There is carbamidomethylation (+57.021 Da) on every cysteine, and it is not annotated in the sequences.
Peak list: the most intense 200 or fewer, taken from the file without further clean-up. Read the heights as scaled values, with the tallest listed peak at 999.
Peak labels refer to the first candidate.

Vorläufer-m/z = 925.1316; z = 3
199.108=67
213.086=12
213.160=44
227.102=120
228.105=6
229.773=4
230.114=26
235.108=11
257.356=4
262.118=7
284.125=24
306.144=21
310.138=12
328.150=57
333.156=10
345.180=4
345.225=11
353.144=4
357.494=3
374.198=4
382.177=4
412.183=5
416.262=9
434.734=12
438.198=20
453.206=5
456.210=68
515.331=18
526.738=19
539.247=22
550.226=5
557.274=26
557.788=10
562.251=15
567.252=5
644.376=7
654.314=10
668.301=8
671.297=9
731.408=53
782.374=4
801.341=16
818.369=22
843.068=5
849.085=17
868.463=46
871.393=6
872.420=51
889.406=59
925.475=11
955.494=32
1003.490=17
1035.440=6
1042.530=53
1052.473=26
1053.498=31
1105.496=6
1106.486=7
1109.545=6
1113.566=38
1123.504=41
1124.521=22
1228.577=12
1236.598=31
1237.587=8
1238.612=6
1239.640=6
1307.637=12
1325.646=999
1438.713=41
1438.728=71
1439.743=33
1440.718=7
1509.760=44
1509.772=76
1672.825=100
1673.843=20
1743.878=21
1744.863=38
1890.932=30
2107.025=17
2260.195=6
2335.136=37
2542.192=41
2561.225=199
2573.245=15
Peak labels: y3+ +AVR 345.23, y4+ +A 416.26, y5+ +V 515.33, y6+ +E 644.38, y7+ +S 731.41, y8+ +H 868.46, y8++ 434.73, y9+ +S 955.49, y10+ +S 1042.53, y11+ +A 1113.57, y12+ +D 1228.58, y13+ +P 1325.65, y14+ +L 1438.73, y15+ +A 1509.76, y16+ +Y 1672.83, y17+ +A 1743.88, y18+ +F 1890.93, y22+ 2335.14, y24+ +PE 2561.23, b2+ +LV 213.16, y13-H2O+ 1307.64, y13-H2O++ 654.31, int(PE-CO) 199.11, int(PD) 213.09, int(PE) 227.10, int(TQ) 230.11, int(AY) 235.11, int(NF) 262.12, int(PDA) 284.13, int(AYA) 306.14, int(PET-H2O) 310.14, int(PET) 328.15, int(NFA) 333.16, int(FAY) 382.18, int(HSEV) 453.21, int(PETQ) 456.21, int(PETQTN) 671.30, int(PE) isotope 228.11, y14+ isotope 1439.74, y16+ isotope 1673.84
Leading candidate: LVPETQTNFAYALPDASSHSEVAAVR, confident
Modified residues: none
Calculated mass: 2772.3719 Da
Precursor mass error: +0.4 ppm
Matched intensity: 75%
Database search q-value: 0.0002
Source protein: Putative phosphomethylpyrimidine kinase (thiD, A0A060HDX8)
Residues whose order the peaks leave open: L1-V2, P3-E4, T5-N8, A24-R26

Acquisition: Species of origin: Nitrososphaera viennensis EN76. Sample conditions: strain: EN76; material: cells; treatment: copper limitation (TETA chelator); time: 13 days; extract: TRIzol protein extract. Digested with trypsin. MS used: Q Exactive Plus. Note that fragments of known charge are reported as if singly charged.